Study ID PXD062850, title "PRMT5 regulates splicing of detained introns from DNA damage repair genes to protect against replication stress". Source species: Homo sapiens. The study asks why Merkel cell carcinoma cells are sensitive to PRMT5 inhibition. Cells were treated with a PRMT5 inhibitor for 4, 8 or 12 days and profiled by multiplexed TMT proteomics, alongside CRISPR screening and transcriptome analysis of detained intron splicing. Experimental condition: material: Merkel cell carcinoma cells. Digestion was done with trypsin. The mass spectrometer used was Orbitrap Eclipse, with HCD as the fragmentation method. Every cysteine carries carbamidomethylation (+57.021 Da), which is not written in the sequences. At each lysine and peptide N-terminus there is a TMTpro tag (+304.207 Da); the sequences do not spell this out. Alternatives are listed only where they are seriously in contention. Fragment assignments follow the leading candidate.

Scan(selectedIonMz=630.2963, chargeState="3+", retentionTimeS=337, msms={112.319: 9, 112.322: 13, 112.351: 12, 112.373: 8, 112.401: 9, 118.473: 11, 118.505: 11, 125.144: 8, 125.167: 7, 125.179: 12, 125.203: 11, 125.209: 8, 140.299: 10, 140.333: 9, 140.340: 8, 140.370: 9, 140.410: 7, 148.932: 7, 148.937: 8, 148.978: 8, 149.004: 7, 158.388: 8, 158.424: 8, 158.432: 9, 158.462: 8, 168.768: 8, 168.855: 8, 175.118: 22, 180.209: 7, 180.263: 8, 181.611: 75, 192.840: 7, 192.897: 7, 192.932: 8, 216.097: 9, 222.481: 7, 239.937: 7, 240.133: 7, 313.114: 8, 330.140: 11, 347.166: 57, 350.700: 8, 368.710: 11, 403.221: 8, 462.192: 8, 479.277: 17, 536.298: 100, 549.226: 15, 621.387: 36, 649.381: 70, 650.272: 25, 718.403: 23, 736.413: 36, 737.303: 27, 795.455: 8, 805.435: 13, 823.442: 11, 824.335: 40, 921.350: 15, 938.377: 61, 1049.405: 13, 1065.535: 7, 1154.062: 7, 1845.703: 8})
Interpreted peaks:
y1+	175.118
SQ internal	216.097
y3-NH3+	330.140
y3+	347.166
y4+	462.192
b2+	479.277
b3+	536.298
y5+	549.226
a4+	621.387
b4+	649.381
y6+	650.272
b5-H2O+	718.403
b5+	736.413
y7+	737.303
a6+	795.455
b6-H2O+	805.435
b6+	823.442
y8+	824.335
y9-NH3+	921.350
y9+	938.377
y10-NH3+	1049.405
b8+	1065.535
Shortlist: {"SSGISSQNSSTSDGDR": "99%"}
PTMs: only the fixed ones; Formula: C66[13C]7H122N22[15N]2O34; Theoretical neutral mass: 1887.8731 Da; Matched intensity: 60%; Bond coverage: 13 of 15; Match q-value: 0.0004; Protein: CDKN2A-interacting protein (CDKN2AIP, Q9NXV6); Species: Homo sapiens